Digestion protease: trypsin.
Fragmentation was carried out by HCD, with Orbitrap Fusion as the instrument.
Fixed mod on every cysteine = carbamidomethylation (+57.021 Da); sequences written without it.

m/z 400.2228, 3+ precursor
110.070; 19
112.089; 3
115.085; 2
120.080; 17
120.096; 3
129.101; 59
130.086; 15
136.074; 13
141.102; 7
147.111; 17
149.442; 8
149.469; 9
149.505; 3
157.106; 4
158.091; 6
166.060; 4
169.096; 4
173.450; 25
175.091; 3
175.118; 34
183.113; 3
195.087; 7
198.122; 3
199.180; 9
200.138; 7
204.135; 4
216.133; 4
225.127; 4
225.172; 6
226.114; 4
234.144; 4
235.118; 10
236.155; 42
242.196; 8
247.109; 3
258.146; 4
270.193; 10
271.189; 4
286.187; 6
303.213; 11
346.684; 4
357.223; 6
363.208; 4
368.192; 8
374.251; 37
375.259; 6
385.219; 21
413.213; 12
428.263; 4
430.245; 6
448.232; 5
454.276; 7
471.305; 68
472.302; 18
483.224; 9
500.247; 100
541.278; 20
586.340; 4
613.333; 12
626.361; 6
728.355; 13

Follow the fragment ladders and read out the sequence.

The neutral mass is 1197.647 Da for the 3+ precursor at m/z 400.2228.

y series read C-terminus first; origin at water plus a proton (19.018):
y1 175.118: +156.100 = R
y2 303.213: +128.095 = K
y3 374.251: +71.038 = A
y4 471.305: +97.054 = P
y5 586.340: +115.035 = D
Delta (MH+ - last y): 612.31 = residues left unassigned

b ladder (N-terminus first), start = proton (1.007):
b2 270.193: +269.186 = maybe L/I + R; order not shown
b3 385.219: +115.026 = a mass that would fit D
b4 500.247: +115.028 = D
b5 613.333: +113.086 = L/I
b6 728.355: +115.022 = D

Result: [gap 269.186][gap 115.026]DLDPAKR, incomplete where a mass is shown. Any L could be I.

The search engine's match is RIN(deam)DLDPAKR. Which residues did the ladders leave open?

Gap 269.186 -> RI (269.185)
Gap 115.026 -> N(deam) (115.027)
Its calculated mass is 1197.647 Da, and the precursor gives 1197.647.

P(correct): 99%
Explained peaks:
m/z 500.247: b4+
m/z 471.305: y4+
m/z 236.155: y4++
m/z 374.251: y3+
m/z 175.118: y1+
m/z 385.219: b3+
m/z 728.355: b6+
m/z 413.213: b7++
m/z 613.333: b5+
m/z 303.213: y2+
m/z 270.193: b2+
m/z 483.224: b4-NH3+
m/z 368.192: b3-NH3+
m/z 242.196: a2+
m/z 200.138: int. AK
m/z 454.276: y4-NH3+
m/z 141.102: int. PA-CO
m/z 286.187: y2-NH3+
m/z 158.091: y1-NH3+
m/z 357.223: a3+
m/z 586.340: y5+
m/z 169.096: int. PA